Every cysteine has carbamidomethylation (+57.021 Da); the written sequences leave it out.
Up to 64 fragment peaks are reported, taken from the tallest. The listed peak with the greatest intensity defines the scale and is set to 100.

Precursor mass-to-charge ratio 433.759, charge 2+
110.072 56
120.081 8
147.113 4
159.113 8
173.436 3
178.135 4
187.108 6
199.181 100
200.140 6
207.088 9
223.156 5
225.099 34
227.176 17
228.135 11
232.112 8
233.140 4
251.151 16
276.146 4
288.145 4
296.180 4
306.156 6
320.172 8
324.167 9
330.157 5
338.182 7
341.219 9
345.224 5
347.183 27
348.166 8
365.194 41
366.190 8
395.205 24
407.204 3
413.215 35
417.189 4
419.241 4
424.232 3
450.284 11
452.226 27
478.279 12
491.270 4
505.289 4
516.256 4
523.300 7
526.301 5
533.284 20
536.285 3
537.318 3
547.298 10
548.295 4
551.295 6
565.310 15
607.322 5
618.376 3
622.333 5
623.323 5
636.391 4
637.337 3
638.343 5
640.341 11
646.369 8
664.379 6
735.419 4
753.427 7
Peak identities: 199.181 -> a2+ | 110.072 -> immonium H | 365.194 -> int NLH | 413.215 -> y4+ | 452.226 -> int NLHS | 395.205 -> y4-H2O+ | 227.176 -> b2+ | 478.279 -> int LNLH | 640.341 -> y6+ | 324.167 -> int HSV | 341.219 -> b3+ | 320.172 -> int LHS-H2O | 338.182 -> int LHS | 753.427 -> y7+ | 306.156 -> int HSV-H2O | 526.301 -> y5+ | 622.333 -> y6-H2O+ | 735.419 -> y7-H2O+
Peptide: LLNLHSVA (almost certain, 99%)
Molecular formula: C39H67N11O11; Theoretical neutral mass: 865.5022 Da; Cleavages seen: 4 of 7; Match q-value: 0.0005; Observed mass: 865.503 Da; Termini: one end was not made by the enzyme; Order taken from the database: H5-A8

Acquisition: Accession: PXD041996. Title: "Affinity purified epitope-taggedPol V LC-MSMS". The sample comes from Arabidopsis thaliana. Sample details: strain: T87 cell line; material: cultured cells; genotype: stably expressing 3xFLAG-10xHis-NRPE1 and GFP; extract: anti-FLAG affinity purified Pol V complex; medium: JPL3 medium. Enzyme used for proteolysis: trypsin. Instrument: Q Exactive, HCD.